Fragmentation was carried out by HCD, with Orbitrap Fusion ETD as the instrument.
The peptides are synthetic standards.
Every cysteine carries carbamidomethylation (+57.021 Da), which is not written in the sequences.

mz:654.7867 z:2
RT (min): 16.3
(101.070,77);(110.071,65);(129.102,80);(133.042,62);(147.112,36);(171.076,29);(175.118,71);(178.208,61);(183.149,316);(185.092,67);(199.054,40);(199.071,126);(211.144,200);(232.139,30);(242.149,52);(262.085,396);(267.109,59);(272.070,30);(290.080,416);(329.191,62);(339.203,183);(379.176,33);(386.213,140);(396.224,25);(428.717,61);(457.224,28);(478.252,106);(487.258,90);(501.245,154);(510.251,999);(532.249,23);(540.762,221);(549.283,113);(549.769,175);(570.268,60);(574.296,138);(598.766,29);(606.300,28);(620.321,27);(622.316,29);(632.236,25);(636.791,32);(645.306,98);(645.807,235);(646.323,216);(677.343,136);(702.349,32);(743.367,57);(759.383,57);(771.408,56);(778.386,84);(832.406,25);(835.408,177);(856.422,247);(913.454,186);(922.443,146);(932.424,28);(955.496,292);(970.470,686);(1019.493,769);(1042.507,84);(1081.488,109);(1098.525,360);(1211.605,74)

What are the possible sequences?
CEPSGTGAGIM[Oxidation]GR
Estimated probability: 99%

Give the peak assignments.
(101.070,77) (?);(110.071,65) (?);(129.102,80) (?);(133.042,62) (a1);(147.112,36) (?);(171.076,29) (?);(175.118,71) (y1);(178.208,61) (?);(183.149,316) (?);(185.092,67) (internal-PS);(199.054,40) (?);(199.071,126) (?);(211.144,200) (?);(232.139,30) (y2);(242.149,52) (internal-AGI);(262.085,396) (a2);(267.109,59) (?);(272.070,30) (b2-H2O);(290.080,416) (b2);(329.191,62) (?);(339.203,183) (?);(379.176,33) (y3);(386.213,140) (?);(396.224,25) (?);(428.717,61) (?);(457.224,28) (?);(478.252,106) (y11-CH4SO(2+));(487.258,90) (?);(501.245,154) (y11-H2O(2+));(510.251,999) (y11(2+));(532.249,23) (y5-NH3);(540.762,221) (?);(549.283,113) (y5);(549.769,175) (?);(570.268,60) (?);(574.296,138) (?);(598.766,29) (?);(606.300,28) (?);(620.321,27) (y6);(622.316,29) (?);(632.236,25) (b6);(636.791,32) (?);(645.306,98) (?);(645.807,235) (?);(646.323,216) (?);(677.343,136) (y7);(702.349,32) (?);(743.367,57) (?);(759.383,57) (?);(771.408,56) (y9-CH4SO);(778.386,84) (y8);(832.406,25) (?);(835.408,177) (y9);(856.422,247) (?);(913.454,186) (?);(922.443,146) (y10);(932.424,28) (?);(955.496,292) (y11-CH4SO);(970.470,686) (?);(1019.493,769) (y11);(1042.507,84) (?);(1081.488,109) (?);(1098.525,360) (?);(1211.605,74) (?)